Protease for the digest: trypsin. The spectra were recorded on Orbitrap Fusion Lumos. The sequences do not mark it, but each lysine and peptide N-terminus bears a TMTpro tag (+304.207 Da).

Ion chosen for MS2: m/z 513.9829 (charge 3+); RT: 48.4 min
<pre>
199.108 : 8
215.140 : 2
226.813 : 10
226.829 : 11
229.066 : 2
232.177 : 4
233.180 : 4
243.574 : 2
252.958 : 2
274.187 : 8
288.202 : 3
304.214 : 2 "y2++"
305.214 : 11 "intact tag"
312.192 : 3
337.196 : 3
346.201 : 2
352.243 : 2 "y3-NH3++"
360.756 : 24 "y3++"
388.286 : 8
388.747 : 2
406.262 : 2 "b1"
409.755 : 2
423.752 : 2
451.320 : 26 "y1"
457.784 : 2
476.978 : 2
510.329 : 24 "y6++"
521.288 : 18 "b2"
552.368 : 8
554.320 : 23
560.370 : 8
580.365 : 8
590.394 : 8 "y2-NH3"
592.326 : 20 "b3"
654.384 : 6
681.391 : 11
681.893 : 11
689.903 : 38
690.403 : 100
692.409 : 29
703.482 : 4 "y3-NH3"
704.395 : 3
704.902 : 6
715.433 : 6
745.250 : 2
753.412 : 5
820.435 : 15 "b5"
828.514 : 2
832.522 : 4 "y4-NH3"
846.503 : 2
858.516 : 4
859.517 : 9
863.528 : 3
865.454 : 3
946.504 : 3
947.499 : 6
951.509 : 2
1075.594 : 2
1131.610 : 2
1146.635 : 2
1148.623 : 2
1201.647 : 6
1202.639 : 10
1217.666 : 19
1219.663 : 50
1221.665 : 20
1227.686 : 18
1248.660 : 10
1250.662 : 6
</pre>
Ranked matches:
1) TDAVELRK (prob. 0.99)
Modifications: only the fixed ones
Mass error: -0.6 ppm
Stretches of unproven order: V4-E5